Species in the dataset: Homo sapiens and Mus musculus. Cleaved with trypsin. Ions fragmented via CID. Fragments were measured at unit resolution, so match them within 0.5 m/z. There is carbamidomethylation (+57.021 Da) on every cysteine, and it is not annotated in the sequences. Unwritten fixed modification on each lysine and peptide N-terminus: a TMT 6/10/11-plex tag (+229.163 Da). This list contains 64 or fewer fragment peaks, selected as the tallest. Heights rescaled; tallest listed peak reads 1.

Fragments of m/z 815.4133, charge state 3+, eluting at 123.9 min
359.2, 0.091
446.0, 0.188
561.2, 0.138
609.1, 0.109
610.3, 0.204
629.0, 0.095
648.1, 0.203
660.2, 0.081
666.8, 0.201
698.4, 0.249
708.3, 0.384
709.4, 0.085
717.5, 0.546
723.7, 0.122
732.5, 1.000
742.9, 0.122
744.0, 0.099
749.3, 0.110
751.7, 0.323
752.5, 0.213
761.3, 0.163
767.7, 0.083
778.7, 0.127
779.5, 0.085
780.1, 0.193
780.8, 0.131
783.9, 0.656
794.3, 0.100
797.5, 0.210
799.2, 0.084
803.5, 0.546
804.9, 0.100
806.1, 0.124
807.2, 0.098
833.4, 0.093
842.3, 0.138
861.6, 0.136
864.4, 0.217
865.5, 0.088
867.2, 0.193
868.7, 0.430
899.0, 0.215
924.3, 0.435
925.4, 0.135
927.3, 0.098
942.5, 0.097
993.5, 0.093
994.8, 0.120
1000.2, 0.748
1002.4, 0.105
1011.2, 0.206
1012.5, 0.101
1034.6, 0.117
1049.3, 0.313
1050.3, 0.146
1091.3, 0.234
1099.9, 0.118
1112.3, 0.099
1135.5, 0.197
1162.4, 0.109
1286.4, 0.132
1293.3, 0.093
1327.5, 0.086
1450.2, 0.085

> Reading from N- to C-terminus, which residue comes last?
R = arginine.

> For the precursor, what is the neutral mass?
From (m/z − 1.00728) × 3 we get 2443.218 Da.

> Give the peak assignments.
732.5: b5
1000.2: b18++
717.5: b12++
924.3: y9
708.3: b12-H2O++
751.7: b13-H2O++
1011.2: y10
666.8: b11++
1135.5: b21++
867.2: y8
446.0: y4
861.6: b16++
925.4: y9 isotope
1099.9: b20++
1034.6: b19-H2O++
609.1: y5
1162.4: b9
1112.3: y11
359.2: y3

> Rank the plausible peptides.
  SSSQIPEGFGLTSGGSNYSLAR | 99%